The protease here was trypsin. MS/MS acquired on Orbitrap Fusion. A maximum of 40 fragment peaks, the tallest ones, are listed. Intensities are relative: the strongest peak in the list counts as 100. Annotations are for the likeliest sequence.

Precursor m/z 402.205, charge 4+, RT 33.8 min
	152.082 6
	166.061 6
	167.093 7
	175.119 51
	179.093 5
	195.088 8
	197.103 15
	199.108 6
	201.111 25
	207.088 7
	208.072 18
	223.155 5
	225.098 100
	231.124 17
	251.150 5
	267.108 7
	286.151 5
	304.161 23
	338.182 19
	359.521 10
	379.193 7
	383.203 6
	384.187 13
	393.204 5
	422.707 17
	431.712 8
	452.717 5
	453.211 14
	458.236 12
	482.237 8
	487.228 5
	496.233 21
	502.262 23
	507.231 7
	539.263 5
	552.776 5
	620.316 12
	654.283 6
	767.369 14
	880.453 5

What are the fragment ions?
- 175.119: y1
- 197.103: a2
- 199.108: TP internal
- 201.111: y3 2+
- 207.088: b2-H2O
- 223.155: HI-CO internal
- 225.098: b2
- 251.150: HI internal
- 267.108: HE internal
- 286.151: y2-H2O
- 304.161: y2
- 338.182: b3
- 383.203: y3-H2O
- 384.187: y3-NH3
- 422.707: b8-H2O 2+
- 431.712: b8 2+
- 453.211: b4
- 482.237: SKHE internal
- 487.228: b9-H2O 2+
- 496.233: b9 2+
- 502.262: y4
- 552.776: b10 2+

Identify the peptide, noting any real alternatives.
  SHIDGSKHELTPER [firm]

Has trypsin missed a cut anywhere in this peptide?
1, after K7.

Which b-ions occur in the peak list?
b2, b3, b4, b8, b9 and b10.